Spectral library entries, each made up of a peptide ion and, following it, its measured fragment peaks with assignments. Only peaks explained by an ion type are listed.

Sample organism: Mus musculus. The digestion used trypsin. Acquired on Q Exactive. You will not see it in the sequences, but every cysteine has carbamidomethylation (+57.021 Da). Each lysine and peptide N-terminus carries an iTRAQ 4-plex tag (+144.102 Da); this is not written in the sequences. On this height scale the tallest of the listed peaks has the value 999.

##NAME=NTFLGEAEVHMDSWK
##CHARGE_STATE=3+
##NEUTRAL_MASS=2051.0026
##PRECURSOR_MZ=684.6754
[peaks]
mz[102.055]=196 [immonium E]
mz[110.071]=836 [immonium H]
mz[120.081]=289 [immonium F]
mz[145.108]=325 [tag ion]
mz[159.092]=223 [immonium W]
mz[187.071]=142 [int(GE)]
mz[291.215]=999 [y1]
mz[360.200]=148 [b2]
mz[474.231]=344 [y6^2]
mz[477.295]=236 [y2]
mz[507.268]=346 [b3]
mz[564.326]=641 [y3]
mz[620.353]=384 [b4]
mz[677.376]=206 [b5]
mz[679.353]=539 [y4]
mz[806.417]=457 [b6]
mz[810.394]=760 [y5]
mz[877.456]=313 [b7]
mz[947.456]=291 [y6]
mz[1006.496]=430 [b8]
END
Conf.: 99%

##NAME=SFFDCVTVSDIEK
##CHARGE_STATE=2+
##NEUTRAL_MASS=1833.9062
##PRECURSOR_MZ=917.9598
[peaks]
mz[120.081]=185 [immonium F]
mz[145.109]=628 [tag ion]
mz[204.146]=275 [a1]
mz[232.141]=694 [b1]
mz[291.215]=999 [y1]
mz[379.209]=446 [b2]
mz[402.247]=271 [y2-H2O]
mz[420.258]=505 [y2]
mz[498.284]=212 [a3]
mz[533.342]=509 [y3]
mz[641.306]=601 [b4]
mz[735.403]=249 [y5]
mz[935.516]=190 [y7]
END
Conf.: 99%

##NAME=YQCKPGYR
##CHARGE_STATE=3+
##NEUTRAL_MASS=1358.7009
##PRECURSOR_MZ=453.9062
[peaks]
mz[136.076]=556 [immonium Y]
mz[145.108]=489 [tag ion]
mz[155.082]=82 [int(PG)]
mz[158.093]=230 [y1-NH3]
mz[175.119]=999 [y1]
mz[308.173]=141 [b1]
mz[318.145]=83 [int(PGY)]
mz[433.236]=111 [int(CK)]
mz[434.734]=238 [b4^2]
mz[462.747]=156 [y6^2]
mz[475.231]=270 [y4-NH3]
mz[492.257]=712 [y4]
mz[511.772]=80 [b6^2]
mz[518.264]=283 [y7-NH3^2]
mz[526.776]=157 [y7^2]
mz[924.487]=137 [y6]
END
Conf.: 99%

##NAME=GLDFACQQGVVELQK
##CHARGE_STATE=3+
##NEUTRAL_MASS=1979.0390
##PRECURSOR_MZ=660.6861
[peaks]
mz[101.071]=137 [immonium Q]
mz[120.081]=95 [immonium F]
mz[133.043]=284 [immonium C(cam)]
mz[145.108]=202 [tag ion]
mz[229.118]=174 [int(LD)]
mz[289.096]=191 [int(CQ)]
mz[291.215]=805 [y1]
mz[315.215]=252 [b2]
mz[401.264]=193 [y2-H2O]
mz[402.246]=407 [a3]
mz[419.274]=327 [y2]
mz[430.242]=984 [b3]
mz[532.358]=527 [y3]
mz[549.316]=130 [a4]
mz[577.311]=882 [b4]
mz[620.353]=102 [a5]
mz[648.348]=999 [b5]
mz[760.469]=581 [y5]
mz[780.384]=146 [a6]
mz[808.379]=258 [b6]
mz[916.560]=232 [y7]
mz[936.436]=158 [b7]
mz[1121.518]=191 [b9]
END
Conf.: 99%